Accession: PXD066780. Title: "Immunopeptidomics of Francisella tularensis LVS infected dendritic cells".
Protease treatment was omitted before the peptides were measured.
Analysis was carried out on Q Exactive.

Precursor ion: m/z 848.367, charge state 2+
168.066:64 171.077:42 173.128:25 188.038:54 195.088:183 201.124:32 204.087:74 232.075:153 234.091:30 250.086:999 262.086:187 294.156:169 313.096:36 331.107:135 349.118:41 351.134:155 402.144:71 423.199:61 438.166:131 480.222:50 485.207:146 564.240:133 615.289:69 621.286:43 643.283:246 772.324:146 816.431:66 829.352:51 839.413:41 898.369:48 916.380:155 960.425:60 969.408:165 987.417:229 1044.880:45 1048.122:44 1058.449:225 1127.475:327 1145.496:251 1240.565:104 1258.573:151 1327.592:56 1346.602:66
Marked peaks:
173.128  int. SI-CO
195.088  b2
201.124  int. SI
232.075  y2-H2O
234.091  int. TC(cam)-CO
250.086  y2
262.086  int. TC(cam)
294.156  b3
331.107  int. STC(cam)-H2O
349.118  int. STC(cam)
351.134  y3
423.199  b4
438.166  y4
480.222  b5
485.207  b10-H2O 2+
564.240  b12-H2O 2+
615.289  a6
643.283  b6
772.324  b7
829.352  b8
898.369  b9-H2O
916.380  b9
969.408  b10-H2O
987.417  b10
1058.449  b11
1127.475  b12-H2O
1145.496  b12
1240.565  b13-H2O
1258.573  b13
1327.592  b14-H2O
Ranking:
1) GHVEGYEGSAASISTC(cam)A [99%]
Molecular formula: C69H106N20O28S | Calculated mass: 1694.7206 Da | Matched intensity: 87% | Bond coverage: 14 of 16 | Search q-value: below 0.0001 | Organism: Mus musculus | Stretches of unproven order: G1-H2, C16-A17